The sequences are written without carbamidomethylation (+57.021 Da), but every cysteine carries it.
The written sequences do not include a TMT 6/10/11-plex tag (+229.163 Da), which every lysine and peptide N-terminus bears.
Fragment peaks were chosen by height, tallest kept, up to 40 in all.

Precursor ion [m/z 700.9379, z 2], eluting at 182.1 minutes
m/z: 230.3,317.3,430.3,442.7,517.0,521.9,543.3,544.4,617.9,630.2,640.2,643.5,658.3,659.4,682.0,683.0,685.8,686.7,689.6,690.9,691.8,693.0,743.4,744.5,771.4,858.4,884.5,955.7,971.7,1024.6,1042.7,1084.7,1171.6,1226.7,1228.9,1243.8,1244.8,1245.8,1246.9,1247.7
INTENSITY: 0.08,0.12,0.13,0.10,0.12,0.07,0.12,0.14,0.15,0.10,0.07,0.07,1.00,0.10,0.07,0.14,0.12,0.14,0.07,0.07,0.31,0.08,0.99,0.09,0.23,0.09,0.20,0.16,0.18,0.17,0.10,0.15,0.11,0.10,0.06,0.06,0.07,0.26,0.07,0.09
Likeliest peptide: SLLDLIASLAR
Match probability: 99%
Other contenders: none in contention
Elemental formula: C60[13C]4H114N15[15N]O18; Calculated monoisotopic mass: 1399.8602 Da; Error: +0.8 ppm; Backbone bonds with an ion: 9 of 10; Source protein: Uncharacterized protein (PAPYR_8888, A0ABQ8U9Q1)
Ion assignments: y5 517.0, y7 743.4, y8 858.4, y9 971.7, y10 1084.7, b1 317.3, b2 430.3, b3 543.3, b4 658.3, b5 771.4, b6 884.5, b7 955.7, b8 1042.7, b10 1226.7, b4-H2O 640.2, b8-H2O 1024.6, y6 or a4 630.2, p-H2O^2+ 691.8, b4 isotope 659.4, y7 isotope 744.5

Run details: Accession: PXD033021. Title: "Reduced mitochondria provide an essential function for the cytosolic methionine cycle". This one is from Paratrimastix pyriformis. Protein digestion was performed with trypsin. Instrument: Orbitrap Fusion, CID. Fragment tolerance: 0.5 m/z.